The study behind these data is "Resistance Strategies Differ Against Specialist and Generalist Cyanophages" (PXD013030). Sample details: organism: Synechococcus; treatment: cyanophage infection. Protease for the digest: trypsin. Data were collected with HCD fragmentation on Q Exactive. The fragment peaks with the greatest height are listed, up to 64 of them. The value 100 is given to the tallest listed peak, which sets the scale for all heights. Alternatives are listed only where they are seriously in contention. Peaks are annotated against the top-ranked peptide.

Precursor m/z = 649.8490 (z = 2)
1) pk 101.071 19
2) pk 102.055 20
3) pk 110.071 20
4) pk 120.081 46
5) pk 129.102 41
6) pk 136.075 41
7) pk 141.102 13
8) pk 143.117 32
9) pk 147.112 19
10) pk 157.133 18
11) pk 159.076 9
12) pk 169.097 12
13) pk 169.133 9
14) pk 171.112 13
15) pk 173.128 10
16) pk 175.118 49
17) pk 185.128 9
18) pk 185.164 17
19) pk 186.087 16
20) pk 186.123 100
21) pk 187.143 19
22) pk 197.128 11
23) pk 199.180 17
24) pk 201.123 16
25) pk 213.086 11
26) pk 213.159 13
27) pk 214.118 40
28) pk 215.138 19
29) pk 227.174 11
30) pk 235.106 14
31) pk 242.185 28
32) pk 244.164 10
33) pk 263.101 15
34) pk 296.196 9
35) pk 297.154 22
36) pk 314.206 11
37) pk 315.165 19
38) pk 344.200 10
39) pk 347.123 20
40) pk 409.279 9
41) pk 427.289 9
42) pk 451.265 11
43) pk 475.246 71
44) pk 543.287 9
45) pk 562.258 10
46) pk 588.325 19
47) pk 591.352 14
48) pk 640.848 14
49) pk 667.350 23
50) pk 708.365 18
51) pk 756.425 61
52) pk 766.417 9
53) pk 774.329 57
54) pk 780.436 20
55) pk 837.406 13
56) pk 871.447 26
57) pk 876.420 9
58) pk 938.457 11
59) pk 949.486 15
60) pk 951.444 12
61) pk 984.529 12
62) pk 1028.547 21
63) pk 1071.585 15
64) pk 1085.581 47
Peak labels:
  147.112 y1 +K
  244.164 y2 +P
  756.425 y8
  871.447 y9 +D
  984.529 y10 +I
  1085.581 y11 +T
  214.118 b2 +(cam)-GV
  315.165 b3 +T
  129.102 y1-H2O
  297.154 b3-H2O
  186.123 a2
  640.848 parent-H2O++
  296.196 VTI-H2O internal
  314.206 VTI internal
Candidate peptides:
1. (cam)-GVTIDPGSLSAPK: 0.50
Observed mass: 1297.683 Da